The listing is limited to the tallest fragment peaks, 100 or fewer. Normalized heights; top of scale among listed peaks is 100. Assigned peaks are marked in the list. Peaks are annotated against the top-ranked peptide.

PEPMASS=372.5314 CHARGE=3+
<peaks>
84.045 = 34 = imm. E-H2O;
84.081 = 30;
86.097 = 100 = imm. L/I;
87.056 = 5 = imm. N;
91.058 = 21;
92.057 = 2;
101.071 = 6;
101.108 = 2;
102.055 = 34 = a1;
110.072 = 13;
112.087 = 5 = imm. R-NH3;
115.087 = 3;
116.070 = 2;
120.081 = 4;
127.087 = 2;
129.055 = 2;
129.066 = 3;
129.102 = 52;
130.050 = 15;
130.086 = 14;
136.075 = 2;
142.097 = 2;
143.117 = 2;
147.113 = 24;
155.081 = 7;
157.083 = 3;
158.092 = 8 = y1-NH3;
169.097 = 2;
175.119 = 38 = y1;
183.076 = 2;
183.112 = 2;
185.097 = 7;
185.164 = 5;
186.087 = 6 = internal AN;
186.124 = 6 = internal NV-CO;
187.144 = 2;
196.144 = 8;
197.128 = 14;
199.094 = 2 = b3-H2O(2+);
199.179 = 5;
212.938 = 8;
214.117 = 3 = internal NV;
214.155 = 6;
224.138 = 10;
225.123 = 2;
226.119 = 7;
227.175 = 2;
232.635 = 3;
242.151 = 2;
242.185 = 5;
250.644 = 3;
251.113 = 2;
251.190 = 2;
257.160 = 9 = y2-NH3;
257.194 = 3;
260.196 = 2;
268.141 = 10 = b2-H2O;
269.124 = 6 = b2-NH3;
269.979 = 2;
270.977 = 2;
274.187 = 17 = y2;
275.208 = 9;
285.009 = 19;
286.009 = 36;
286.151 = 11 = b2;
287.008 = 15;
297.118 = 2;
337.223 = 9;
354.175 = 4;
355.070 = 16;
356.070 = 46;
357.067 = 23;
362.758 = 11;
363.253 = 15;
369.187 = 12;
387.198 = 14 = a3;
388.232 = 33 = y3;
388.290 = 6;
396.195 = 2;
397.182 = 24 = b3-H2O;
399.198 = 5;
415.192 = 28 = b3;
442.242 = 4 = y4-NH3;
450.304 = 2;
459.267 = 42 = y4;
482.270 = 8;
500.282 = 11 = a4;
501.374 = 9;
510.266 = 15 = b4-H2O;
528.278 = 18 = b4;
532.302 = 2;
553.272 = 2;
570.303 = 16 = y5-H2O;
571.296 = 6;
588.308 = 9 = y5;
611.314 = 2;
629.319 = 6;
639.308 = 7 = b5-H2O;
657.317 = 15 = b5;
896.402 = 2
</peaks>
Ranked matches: {"ERELEANVR": "99%"}
Modified residues: none; Formula: C45H78N16O17; Explained intensity: 47%; Bond coverage: 7 of 8; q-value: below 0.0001; From protein: Band 7 domain-containing protein (DPMN_150656, A0A9D4FI36); Precursor neutral mass: 1114.572 Da

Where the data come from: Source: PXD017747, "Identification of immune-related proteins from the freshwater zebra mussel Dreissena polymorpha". Species sampled: Dreissena polymorpha. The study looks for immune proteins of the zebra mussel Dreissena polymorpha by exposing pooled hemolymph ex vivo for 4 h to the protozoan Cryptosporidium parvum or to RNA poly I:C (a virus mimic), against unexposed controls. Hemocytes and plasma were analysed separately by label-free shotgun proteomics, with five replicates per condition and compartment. Proteins were proteolysed with trypsin. MS/MS acquired on Q Exactive HF.